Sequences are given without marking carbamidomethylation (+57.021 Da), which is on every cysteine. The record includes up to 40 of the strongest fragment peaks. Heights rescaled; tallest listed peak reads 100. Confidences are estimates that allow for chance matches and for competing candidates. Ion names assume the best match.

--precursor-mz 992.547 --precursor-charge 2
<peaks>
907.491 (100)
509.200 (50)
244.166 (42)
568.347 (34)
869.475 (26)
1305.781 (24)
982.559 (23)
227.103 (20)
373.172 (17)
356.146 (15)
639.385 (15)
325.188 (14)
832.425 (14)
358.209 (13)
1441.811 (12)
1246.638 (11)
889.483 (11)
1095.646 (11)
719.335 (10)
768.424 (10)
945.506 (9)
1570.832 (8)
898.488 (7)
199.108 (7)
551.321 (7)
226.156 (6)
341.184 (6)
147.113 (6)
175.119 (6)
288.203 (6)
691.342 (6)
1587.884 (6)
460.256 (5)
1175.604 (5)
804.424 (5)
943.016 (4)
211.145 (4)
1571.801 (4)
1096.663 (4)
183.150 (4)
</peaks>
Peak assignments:
y1 +K: 147.113
y2 +P: 244.166
y3 +N: 358.209
y5 +PL: 568.347
y6 +A: 639.385
y7 +E: 768.424
y8 +T: 869.475
y9 +L: 982.559
y10 +L: 1095.646
y12 +PI: 1305.781
y14 +EH[Oxidation]: 1587.884
y16++ +PE: 907.491
y17++ +A: 943.016
y2-H2O: 226.156
y3-NH3: 341.184
y5-NH3: 551.321
y13-NH3: 1441.811
y16-H2O++: 898.488
int PI-CO: 183.150
int PE-CO: 199.108
int PI: 211.145
int PE: 227.103
int PLN: 325.188
int PEE: 356.146
int PEEH[Oxidation]: 509.200
int PEEH[Oxidation]PI: 719.335
Peptide: VAPEEH[Oxidation]PILLTEAPLNPK - fair; alternatively VAP[Oxidation]EEHPILLTEAPLNPK - speculative
Too few site-determining ions to place the modification firmly.

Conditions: Digestion was done with trypsin. These spectra were measured on Q Exactive HF.